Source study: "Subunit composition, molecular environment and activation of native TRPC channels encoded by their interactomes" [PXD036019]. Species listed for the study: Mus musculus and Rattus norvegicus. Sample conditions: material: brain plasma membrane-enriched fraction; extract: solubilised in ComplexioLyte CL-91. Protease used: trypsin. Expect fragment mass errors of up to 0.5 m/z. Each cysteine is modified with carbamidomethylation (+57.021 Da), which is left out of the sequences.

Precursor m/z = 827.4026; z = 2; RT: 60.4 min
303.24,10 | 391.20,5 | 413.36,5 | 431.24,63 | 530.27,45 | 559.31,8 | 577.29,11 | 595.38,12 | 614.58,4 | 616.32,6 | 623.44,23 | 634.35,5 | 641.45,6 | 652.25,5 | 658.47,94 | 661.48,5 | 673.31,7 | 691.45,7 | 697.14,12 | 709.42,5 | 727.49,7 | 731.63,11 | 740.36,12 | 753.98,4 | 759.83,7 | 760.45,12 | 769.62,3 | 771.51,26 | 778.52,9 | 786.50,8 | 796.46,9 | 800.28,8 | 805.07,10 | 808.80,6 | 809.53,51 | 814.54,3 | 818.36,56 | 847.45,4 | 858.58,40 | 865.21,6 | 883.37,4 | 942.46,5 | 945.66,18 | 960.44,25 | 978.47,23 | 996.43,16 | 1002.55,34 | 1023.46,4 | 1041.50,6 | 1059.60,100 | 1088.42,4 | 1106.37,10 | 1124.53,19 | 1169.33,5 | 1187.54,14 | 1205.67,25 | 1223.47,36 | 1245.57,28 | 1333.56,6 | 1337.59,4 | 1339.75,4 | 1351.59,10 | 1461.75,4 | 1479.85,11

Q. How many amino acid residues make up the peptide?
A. 15 amino acid residues.

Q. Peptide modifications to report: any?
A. Modifications to report: none.

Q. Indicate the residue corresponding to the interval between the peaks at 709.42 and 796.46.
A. A difference of 87.04 is observed; it matches serine (S), residue mass 87.03.

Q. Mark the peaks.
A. y2 +QR at 303.24, y3 +Q at 431.24, y4 +V at 530.27, y5 +Q at 658.47, y6 +I at 771.51, y7 +S at 858.58, y8 +S at 945.66, y9 +G at 1002.55, y10 +G at 1059.60, y11 +W at 1245.57, y11++ at 623.44, y12++ +F at 697.14, y13++ +S at 740.36, b5 at 595.38, b6 +G at 652.25, b7 +G at 709.42, b8 +S at 796.46, b9 +S at 883.37, b10 +I at 996.43, b11 +Q at 1124.53, b12 +V at 1223.47, b13 +Q at 1351.59, y3-H2O at 413.36, y5-NH3 at 641.45, y10-H2O at 1041.50, y13-H2O++ at 731.63, b4-H2O at 391.20, b5-H2O at 577.29, b6-H2O at 634.35, b7-H2O at 691.45, b8-H2O at 778.52, b10-H2O at 978.47, b11-H2O at 1106.37, b12-H2O at 1205.67, b13-H2O at 1333.56, y13 or b14 at 1479.85, p-H2O++ at 818.36

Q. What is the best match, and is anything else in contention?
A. SSSFWGGSSIQVQQR (confidence 99%)

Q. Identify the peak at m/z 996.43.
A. The peak at m/z 996.43 comes from b10, that is, the first 10 residues (SSSFWGGSSI), charge 1+.

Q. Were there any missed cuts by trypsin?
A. There are none.

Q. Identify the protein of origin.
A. Voltage-dependent T-type calcium channel subunit alpha-1G (Cacna1g, O54898, Rattus norvegicus), residues 2044 to 2058; the same sequence is also encoded elsewhere (other genes: 1).